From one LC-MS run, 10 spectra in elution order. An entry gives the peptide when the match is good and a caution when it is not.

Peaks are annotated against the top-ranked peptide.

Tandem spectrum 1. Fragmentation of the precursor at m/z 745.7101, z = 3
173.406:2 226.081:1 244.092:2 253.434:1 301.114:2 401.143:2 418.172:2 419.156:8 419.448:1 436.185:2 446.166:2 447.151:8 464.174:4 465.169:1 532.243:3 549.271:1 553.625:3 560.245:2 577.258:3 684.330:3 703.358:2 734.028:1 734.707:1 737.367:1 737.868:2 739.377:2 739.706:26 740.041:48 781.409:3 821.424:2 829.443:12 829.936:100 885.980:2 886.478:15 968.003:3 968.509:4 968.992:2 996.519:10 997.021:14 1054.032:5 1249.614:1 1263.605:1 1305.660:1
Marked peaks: 1249.614 (y11), 703.358 (y12++ +R), 781.409 (y14++ +GV), 829.936 (y15++ +P), 886.478 (y16++ +I), 968.003 (y17++ +Y), 996.519 (y18++ +G), 1054.032 (y19++ +N(+0.98)), 244.092 (b2 +QN(+0.98)), 301.114 (b3 +G), 464.174 (b4 +Y), 577.258 (b5 +I), 821.424 (y15-NH3++), 226.081 (b2-H2O), 446.166 (b4-H2O), 447.151 (b4-NH3), 560.245 (b5-NH3), 968.509 (b9-H2O), 436.185 (a4), 739.706 (prec-H2O+++), 740.041 (prec-NH3+++), 997.021 (y18++ 13C)
Candidate: QN(+0.98)GYIPGVRPGQ(+0.98)ATQQYLSR, 30% or QN(+0.98)GYIPGVRPGQATQ(+0.98)QYLSR, 30% or QN(+0.98)GYIPGVRPGQATQQ(+0.98)YLSR, 30%
The fragments leave the site open.

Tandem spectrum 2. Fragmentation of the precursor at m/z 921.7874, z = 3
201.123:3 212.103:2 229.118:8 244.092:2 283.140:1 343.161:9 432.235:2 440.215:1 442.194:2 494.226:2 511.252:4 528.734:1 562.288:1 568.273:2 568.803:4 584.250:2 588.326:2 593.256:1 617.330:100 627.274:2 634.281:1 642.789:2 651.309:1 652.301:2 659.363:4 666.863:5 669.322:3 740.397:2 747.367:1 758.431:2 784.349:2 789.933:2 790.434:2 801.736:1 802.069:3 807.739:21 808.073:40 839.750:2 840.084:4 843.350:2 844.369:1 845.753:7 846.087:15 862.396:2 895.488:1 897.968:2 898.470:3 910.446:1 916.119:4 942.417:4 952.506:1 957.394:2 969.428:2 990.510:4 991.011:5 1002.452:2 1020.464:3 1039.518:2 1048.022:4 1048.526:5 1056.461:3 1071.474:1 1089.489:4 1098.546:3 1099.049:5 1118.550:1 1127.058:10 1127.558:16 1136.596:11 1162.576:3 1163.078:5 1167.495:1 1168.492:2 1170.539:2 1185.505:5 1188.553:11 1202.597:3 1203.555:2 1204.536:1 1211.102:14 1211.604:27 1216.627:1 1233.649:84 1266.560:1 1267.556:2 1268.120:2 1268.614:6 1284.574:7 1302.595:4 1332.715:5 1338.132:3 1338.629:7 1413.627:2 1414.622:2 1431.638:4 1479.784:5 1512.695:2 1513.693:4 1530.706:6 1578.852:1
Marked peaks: 432.235 (y3 +WAR), 588.326 (y5 +GV), 659.363 (y6 +A), 758.431 (y7 +V), 895.488 (y8 +H), 952.506 (y9 +G), 1136.596 (y11 +PS), 568.803 (y11++), 1233.649 (y12 +P), 617.330 (y12++), 1332.715 (y13 +V), 666.863 (y13++), 1479.784 (y14 +F), 740.397 (y14++), 1578.852 (y15 +V), 789.933 (y15++), 897.968 (y17++ +SE), 990.510 (y19++ +GQ), 1048.022 (y20++ +N(+0.98)), 1098.546 (y21++ +T), 1127.058 (y22++ +G), 1162.576 (y23++ +A), 1211.102 (y24++ +P), 807.739 (y24+++), 1268.120 (y25++ +N), 845.753 (y25+++), 229.118 (b2 +VE), 343.161 (b3 +N), 440.215 (b4 +P), 511.252 (b5 +A), 568.273 (b6 +G), 669.322 (b7 +T), 784.349 (b8 +N(+0.98)), 969.428 (b10 +GQ), 1056.461 (b11 +S), 1185.505 (b12 +E), 1284.574 (b13 +V), 1431.638 (b14 +F), 1530.706 (b15 +V), 1216.627 (y12-NH3), 1039.518 (y20-NH3++), 1118.550 (y22-NH3++), 1202.597 (y24-NH3++), 494.226 (b5-NH3), 651.309 (b7-H2O), 1167.495 (b12-H2O), 1266.560 (b13-H2O), 1267.556 (b13-NH3), 1413.627 (b14-H2O), 1414.622 (b14-NH3), 1512.695 (b15-H2O), 1513.693 (b15-NH3), 201.123 (a2), 916.119 (prec-NH3+++), 212.103 (int. NP), 244.092 (int. EN), 283.140 (int. NPA), 442.194 (int. PAGTN(+0.98)), 790.434 (y15++ 13C), 808.073 (y24+++ 13C), 846.087 (y25+++ 13C), 898.470 (y17++ 13C), 991.011 (y19++ 13C), 1048.526 (y20++ 13C), 1099.049 (y21++ 13C), 1127.558 (y22++ 13C), 1163.078 (y23++ 13C), 1168.492 (b12-H2O 13C), 1211.604 (y24++ 13C), 1268.614 (y25++ 13C)
Candidate: VENPAGTN(+0.98)GQSEVFVPPSGHVAGVWAR, 98%
Matched intensity: 87%

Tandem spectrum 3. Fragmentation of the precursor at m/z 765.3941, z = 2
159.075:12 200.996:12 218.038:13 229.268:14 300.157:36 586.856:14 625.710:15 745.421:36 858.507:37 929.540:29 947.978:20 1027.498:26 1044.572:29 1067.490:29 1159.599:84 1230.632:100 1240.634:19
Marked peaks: 745.421 (y6), 858.507 (y7 +L), 929.540 (y8 +A), 1044.572 (y9 +N(+0.98)), 1159.599 (y10 +D), 1230.632 (y11 +A), 300.157 (b3 +DAI), 159.075 (a2)
Candidate: DAIADN(+0.98)ALQ(+0.98)QVLTR, 45% or DAIADN(+0.98)ALQQ(+0.98)VLTR, 40%
The fragments leave the site open.

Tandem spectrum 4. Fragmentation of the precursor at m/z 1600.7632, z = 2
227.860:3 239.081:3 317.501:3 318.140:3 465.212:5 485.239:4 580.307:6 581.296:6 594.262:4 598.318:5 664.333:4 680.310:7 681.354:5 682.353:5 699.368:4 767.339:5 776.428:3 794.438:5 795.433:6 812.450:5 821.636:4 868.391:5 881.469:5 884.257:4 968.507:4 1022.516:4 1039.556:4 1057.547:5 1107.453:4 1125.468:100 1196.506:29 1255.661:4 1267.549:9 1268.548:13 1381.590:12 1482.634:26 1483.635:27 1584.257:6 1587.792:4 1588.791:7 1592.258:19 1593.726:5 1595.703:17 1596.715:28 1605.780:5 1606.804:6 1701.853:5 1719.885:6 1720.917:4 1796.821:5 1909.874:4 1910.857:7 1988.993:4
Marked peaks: 465.212 (y4), 680.310 (y6 +SQ), 767.339 (y7 +S), 868.391 (y8 +T), 1125.468 (y10 +PC(+57.02)), 1196.506 (y11 +A), 1267.549 (y12 +A), 1381.590 (y13 +N), 1482.634 (y14 +T), 1595.703 (y15 +I), 1909.874 (y18 +NTV), 485.239 (b5), 598.318 (b6 +I), 699.368 (b7 +T), 812.450 (b8 +L), 1057.547 (b11 +SSA), 1605.780 (b16), 1107.453 (y10-H2O), 580.307 (b6-H2O), 581.296 (b6-NH3), 681.354 (b7-H2O), 682.353 (b7-NH3), 794.438 (b8-H2O), 795.433 (b8-NH3), 881.469 (b9-H2O), 968.507 (b10-H2O), 1039.556 (b11-H2O), 1587.792 (b16-H2O), 1588.791 (b16-NH3), 1701.853 (b17-NH3), 1592.258 (prec-NH3++), 1268.548 (y12 13C), 1483.635 (y14 13C), 1596.715 (y15 13C)
Candidate: QAGIN(+0.98)ITLSSASFNTVITNAAPC(+57.02)TSSQASC(+57.02)K, 80% or Q(+0.98)AGINITLSSASFNTVITNAAPC(+57.02)TSSQASC(+57.02)K, 10%
The fragments leave the site open.

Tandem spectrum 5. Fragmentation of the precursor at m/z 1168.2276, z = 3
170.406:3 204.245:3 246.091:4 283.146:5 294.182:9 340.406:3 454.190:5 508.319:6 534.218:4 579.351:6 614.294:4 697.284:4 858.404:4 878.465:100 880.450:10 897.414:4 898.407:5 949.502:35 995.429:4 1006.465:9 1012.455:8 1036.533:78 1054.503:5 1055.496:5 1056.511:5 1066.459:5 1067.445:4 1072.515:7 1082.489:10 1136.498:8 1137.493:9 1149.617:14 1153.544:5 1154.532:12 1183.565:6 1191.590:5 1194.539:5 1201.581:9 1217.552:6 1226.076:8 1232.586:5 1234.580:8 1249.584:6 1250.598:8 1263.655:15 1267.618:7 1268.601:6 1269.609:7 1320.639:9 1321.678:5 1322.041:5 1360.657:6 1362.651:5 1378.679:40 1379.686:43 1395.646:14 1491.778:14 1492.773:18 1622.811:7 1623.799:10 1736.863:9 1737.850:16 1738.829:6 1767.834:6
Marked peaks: 294.182 (y2 +FK), 508.319 (y4 +TL), 579.351 (y5 +A), 878.465 (y8 +PSD), 949.502 (y9 +A), 1036.533 (y10 +S), 1149.617 (y11 +L), 1263.655 (y12 +N), 1378.679 (y13 +D), 1491.778 (y14 +I), 1622.811 (y15 +M), 1736.863 (y16 +N), 697.284 (b6), 897.414 (b8 +SL), 1012.455 (b9 +N(+0.98)), 1154.532 (b11 +AA), 1267.618 (b12 +L), 1395.646 (b13 +Q), 1360.657 (y13-H2O), 995.429 (b9-NH3), 1066.459 (b10-NH3), 1136.498 (b11-H2O), 1137.493 (b11-NH3), 1249.584 (b12-H2O), 283.146 (a2), 246.091 (int. NM), 1250.598 (b12-H2O 13C), 1379.686 (y13 13C), 1492.773 (y14 13C)
Candidate: YFSNANSLN(+0.98)AALQSGQVNMIDNLSAPSDATLFK, 65% or YFSNAN(+0.98)SLNAALQSGQVNMIDNLSAPSDATLFK, 15% or YFSN(+0.98)ANSLNAALQSGQVNMIDNLSAPSDATLFK, 10%
The fragments leave the site open.

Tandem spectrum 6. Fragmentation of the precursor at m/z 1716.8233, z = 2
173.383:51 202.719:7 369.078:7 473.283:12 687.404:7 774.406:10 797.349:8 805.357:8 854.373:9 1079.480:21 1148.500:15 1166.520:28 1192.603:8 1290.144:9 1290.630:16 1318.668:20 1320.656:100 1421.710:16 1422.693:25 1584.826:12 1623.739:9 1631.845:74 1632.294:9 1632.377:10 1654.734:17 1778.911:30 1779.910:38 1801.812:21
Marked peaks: 473.283 (y4), 774.406 (y7 +SVD), 1320.656 (y12), 1421.710 (y13 +T), 1631.845 (y15 +PL), 1778.911 (y16 +F), 1290.144 (y24++), 1318.668 (y25++ +G), 797.349 (b8), 854.373 (b9 +G), 1079.480 (b12 +PGA), 1166.520 (b13 +S), 1654.734 (b17), 1801.812 (b18 +F), 1148.500 (b13-H2O), 1779.910 (y16 13C)
Candidate: GGTAYFAEGPGASPN(+0.98)YIFPLTPSTNFSVDNLAR, 85%
Matched intensity: 72% | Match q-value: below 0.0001

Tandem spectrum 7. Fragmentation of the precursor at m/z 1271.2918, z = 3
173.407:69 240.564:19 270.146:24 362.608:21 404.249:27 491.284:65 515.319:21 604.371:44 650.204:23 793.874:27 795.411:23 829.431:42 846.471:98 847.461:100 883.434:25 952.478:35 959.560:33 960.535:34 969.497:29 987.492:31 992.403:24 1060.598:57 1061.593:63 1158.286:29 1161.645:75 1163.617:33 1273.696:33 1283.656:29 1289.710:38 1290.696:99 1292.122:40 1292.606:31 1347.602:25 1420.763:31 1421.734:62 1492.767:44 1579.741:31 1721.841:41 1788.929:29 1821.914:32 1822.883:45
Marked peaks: 404.249 (y4), 491.284 (y5 +S), 604.371 (y6 +L), 846.471 (y8 +NQ), 959.560 (y9 +I), 1060.598 (y10 +T), 1161.645 (y11 +T), 1290.696 (y12 +Q(+0.98)), 1421.734 (y13 +M), 1492.767 (y14 +A), 1721.841 (y16 +N(+0.98)N), 1822.883 (y17 +T), 1292.122 (y24++), 829.431 (b8), 270.146 (b3-H2O), 969.497 (b10-H2O), 1283.656 (b13-NH3), 1061.593 (y10 13C)
Candidate: SLSVNTNISAIEAYNNLNATN(+0.98)NAMQ(+0.98)TTINQLSSGLK, 45% or SLSVNTNISAIEAYNNLNATNN(+0.98)AMQ(+0.98)TTINQLSSGLK, 35%
The fragments leave the site open.

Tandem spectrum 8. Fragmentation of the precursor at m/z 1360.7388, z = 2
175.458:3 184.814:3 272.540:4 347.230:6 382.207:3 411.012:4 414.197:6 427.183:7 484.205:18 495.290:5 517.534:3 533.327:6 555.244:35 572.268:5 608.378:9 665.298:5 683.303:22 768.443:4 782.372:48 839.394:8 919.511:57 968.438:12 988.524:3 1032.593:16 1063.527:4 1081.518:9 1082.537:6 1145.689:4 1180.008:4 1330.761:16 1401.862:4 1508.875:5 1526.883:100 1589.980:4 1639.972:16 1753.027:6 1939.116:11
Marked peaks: 347.230 (y3 +SLK), 533.327 (y5 +SV), 919.511 (y9), 1032.593 (y10 +L), 1145.689 (y11 +I), 1330.761 (y13 +GQ), 1526.883 (y15 +PV), 1639.972 (y16 +L), 1753.027 (y17 +L), 1939.116 (y19 +GE), 427.183 (b4), 484.205 (b5 +G), 555.244 (b6 +A), 683.303 (b7 +Q), 782.372 (b8 +V), 839.394 (b9 +G), 968.438 (b10 +E), 1081.518 (b11 +L), 1508.875 (y15-H2O), 665.298 (b7-H2O), 382.207 (int. PVGQ), 414.197 (int. QVGE), 495.290 (int. PVGQI), 608.378 (int. PVGQIL)
Candidate: IN(-17.03)SEGAQVGELLPVGQILPTSTSVSLK, 70%

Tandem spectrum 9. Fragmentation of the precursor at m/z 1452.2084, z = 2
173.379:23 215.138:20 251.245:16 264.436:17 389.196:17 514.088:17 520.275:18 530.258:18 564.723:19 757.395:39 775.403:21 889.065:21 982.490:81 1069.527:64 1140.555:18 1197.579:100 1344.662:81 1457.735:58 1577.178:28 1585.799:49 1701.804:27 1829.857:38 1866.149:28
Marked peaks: 982.490 (y8), 1069.527 (y9 +S), 1140.555 (y10 +A), 1197.579 (y11 +G), 1344.662 (y12 +F), 1457.735 (y13 +L), 1585.799 (y15 +GA), 1829.857 (y17 +Q(+0.98)D), 215.138 (b2 +TL), 775.403 (b8), 530.258 (b5-H2O), 757.395 (b8-H2O)
Candidate: TLN(+0.98)AFLGGLWQ(+0.98)DGALFGASPEEAFYVK, 85%
Matched intensity: 72% | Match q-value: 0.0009

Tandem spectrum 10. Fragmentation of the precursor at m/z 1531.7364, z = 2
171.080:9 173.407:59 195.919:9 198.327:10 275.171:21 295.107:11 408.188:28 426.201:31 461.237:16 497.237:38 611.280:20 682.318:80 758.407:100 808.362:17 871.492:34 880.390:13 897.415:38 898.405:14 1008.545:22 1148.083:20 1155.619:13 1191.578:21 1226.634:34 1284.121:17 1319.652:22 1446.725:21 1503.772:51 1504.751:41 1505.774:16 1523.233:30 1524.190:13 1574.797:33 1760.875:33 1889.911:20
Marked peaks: 275.171 (y3 +AGK), 461.237 (y5 +AD), 758.407 (y8 +PTV), 871.492 (y9 +L), 1008.545 (y10 +H), 1155.619 (y11 +F), 1226.634 (y12 +A), 1446.725 (y14 +GY), 1503.772 (y15 +G), 1574.797 (y16 +A), 1760.875 (y17 +W), 1889.911 (y18 +E), 426.201 (b5), 497.237 (b6 +A), 611.280 (b7 +N), 682.318 (b8 +A), 897.415 (b11 +SGA), 295.107 (b4-H2O), 408.188 (b5-H2O), 808.362 (b10-H2O), 880.390 (b11-NH3), 1523.233 (prec-NH3++)
Candidate: AN(-17.03)GSIANASGALYEWAGGYAFHLPTVADAGK, 70%

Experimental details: The sample under study is from Ferrimicrobium acidiphilum DSM 19497. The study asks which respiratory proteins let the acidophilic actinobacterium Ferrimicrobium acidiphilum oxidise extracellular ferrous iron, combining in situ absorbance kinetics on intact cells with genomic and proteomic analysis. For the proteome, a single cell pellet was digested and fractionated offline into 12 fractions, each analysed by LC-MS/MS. Cells lysed in 1% SDS with sonication, reduced with TCEP, alkylated with iodoacetamide, chloroform-methanol precipitated, trypsin digested, SepPak cleaned, basic reverse phase fractionated into 12 fractions; nano C18 LC on Orbitrap Fusion, DDA HCD. Recorded for this sample: strain: DSM 19497; material: cells. For digestion, trypsin was used. Mass spectrometer: Orbitrap Fusion. Fragmentation method: HCD.